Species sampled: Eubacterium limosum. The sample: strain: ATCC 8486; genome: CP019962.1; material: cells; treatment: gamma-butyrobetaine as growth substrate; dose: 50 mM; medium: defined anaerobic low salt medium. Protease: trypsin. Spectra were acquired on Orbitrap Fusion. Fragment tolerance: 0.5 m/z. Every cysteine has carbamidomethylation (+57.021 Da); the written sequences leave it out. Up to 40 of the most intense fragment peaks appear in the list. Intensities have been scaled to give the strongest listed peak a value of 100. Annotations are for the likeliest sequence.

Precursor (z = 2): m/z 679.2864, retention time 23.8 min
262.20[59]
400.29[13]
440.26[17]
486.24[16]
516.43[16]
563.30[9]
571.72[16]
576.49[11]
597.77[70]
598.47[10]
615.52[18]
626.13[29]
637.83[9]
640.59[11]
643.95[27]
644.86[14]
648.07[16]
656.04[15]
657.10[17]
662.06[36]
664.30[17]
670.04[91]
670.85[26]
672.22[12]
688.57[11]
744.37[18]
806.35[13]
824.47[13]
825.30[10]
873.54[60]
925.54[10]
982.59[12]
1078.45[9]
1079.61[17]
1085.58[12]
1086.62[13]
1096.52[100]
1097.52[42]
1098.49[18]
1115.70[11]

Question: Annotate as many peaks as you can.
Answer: {"y2": 262.20, "y5": 563.30, "y7": 824.47, "y8": 925.54, "y9": 982.59, "y10": 1097.52, "y11 2+": 597.77, "b10": 1096.52, "y7-H2O": 806.35, "b5-H2O": 516.43, "b10-H2O": 1078.45, "precursor-H2O 2+": 670.04, "y10 13C": 1098.49}

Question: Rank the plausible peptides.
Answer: YPDGTNFEGDSR, confident, 99%